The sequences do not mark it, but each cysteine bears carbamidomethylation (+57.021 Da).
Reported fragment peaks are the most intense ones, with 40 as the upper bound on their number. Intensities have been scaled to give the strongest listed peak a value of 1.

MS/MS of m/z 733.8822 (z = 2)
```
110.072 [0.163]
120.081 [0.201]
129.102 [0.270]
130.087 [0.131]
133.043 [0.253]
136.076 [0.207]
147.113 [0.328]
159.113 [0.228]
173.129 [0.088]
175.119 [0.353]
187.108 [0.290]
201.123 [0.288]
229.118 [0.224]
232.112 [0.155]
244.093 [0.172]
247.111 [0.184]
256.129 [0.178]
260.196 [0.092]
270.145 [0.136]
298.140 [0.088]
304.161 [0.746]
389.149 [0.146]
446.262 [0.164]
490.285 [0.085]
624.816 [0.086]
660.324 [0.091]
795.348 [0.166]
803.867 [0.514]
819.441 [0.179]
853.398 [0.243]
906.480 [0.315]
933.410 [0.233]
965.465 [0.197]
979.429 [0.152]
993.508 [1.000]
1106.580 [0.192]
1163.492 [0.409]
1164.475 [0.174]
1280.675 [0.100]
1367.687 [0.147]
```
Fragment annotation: 129.10: y1-H2O; 130.09: y1-NH3; 147.11: y1; 159.11: a2; 187.11: b2; 256.13: b3-H2O; 260.20: y2; 490.29: y4; 819.44: y7; 906.48: y8; 993.51: y9; 1106.58: y10; 1280.68: y12; 1367.69: y13
Putative peptide: VSSSLSSSELTELK
Match confidence: firm
Modifications: none; Elemental formula: C61H107N15O26; Monoisotopic mass: 1465.7512 Da; Error: -0.9 ppm; Intensity explained: 38%; Backbone bonds with an ion: 9 of 13; From protein: FAS-associated death domain protein (FADD, Q13158); Position in protein: 11-24; Observed mass: 1465.750 Da; Order not fixed by the main ion series: S8-L10, T11-E12

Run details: The material is from Homo sapiens. The sample: run type: fraction series; strain: Hep3B; material: cells; health: hepatocellular carcinoma; method: Q Exactive, data-dependent LC-MS/MS; fraction: fraction 1. The experiment used HCD for fragmentation.